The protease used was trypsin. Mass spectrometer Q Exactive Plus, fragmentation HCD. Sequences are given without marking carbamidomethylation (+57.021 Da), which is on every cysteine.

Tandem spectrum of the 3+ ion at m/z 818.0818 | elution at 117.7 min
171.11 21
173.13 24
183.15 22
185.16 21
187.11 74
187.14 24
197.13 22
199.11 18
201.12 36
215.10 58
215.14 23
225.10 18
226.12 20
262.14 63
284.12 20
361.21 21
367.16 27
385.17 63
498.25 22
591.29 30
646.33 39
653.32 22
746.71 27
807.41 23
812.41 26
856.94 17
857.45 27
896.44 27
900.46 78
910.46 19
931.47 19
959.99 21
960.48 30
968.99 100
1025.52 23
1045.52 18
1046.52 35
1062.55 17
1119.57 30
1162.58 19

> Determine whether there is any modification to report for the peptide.
None to report.

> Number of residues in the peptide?
22 amino acid residues.

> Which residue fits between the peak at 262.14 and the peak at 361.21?
The residue mass of valine (V) is 99.07, which matches the gap of 99.07.

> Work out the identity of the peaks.
171.11	int(VA)
187.11	a2
187.14	int(TI-CO)
197.13	int(TI-H2O)
215.10	b2
215.14	int(TI)
225.10	int(HS)
262.14	y2
284.12	b3-H2O
361.21	y3
385.17	b4-H2O
498.25	b5-H2O
591.29	y5
653.32	b6
746.71	y20^3
807.41	y14^2
812.41	precursor-NH3^3
856.94	y15^2
900.46	y16^2
910.46	b9
931.47	b17^2
959.99	y17-H2O^2
960.48	y17-NH3^2
968.99	y17^2
1025.52	y18^2
1045.52	y9-NH3
1046.52	b19^2
1062.55	y9
1119.57	y20^2

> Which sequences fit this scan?
DVSTIHSVASFFVSRLDTEVDK 99%